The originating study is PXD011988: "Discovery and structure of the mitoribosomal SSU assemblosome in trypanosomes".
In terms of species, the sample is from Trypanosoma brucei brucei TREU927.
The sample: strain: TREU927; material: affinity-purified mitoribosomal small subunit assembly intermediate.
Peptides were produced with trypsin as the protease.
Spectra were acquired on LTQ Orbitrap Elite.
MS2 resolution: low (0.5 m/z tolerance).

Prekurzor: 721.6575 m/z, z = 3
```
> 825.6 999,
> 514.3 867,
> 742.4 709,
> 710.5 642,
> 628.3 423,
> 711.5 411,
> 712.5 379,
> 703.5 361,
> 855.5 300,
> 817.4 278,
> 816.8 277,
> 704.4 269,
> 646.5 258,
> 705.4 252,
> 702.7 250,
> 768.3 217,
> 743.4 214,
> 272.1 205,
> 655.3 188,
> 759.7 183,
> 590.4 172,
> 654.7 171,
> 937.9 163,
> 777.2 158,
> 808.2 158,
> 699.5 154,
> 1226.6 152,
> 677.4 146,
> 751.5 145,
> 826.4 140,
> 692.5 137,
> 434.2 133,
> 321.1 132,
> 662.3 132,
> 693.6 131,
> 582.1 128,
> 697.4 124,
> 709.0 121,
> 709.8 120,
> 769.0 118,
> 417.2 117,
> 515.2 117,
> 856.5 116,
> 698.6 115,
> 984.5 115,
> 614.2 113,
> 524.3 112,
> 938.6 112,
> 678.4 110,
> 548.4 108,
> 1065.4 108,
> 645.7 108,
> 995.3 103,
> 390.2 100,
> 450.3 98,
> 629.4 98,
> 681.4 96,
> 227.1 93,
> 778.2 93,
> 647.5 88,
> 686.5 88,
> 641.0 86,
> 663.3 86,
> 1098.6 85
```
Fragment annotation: b14++ at 825.6, y4 at 514.3, y6 at 742.4, y5 at 628.3, y7 at 855.5, b13++ at 768.3, y6 iso1 at 743.4, y2-NH3 at 272.1, b10++ at 590.4, b11++ at 654.7, b16++ at 937.9, y11 at 1226.6, y13++ at 751.5, b5 at 662.3, y3 at 417.2, y4 iso1 at 515.2, y7 iso1 at 856.5, y8 at 984.5, b9-H2O++ at 524.3, b9 at 1065.4, b11-H2O++ at 645.7, y5 iso1 at 629.4, y9 at 1098.6
First choice: RKDFDDC(cam)GANELNNPQNR
Estimated probability: 99%
PTMs: carbamidomethylation on C7
Matched intensity: 45%
Cleavages seen: 10 of 17
Protein: Uncharacterized protein (Tb08.5H5.930, Q57UG8)
Species: Trypanosoma brucei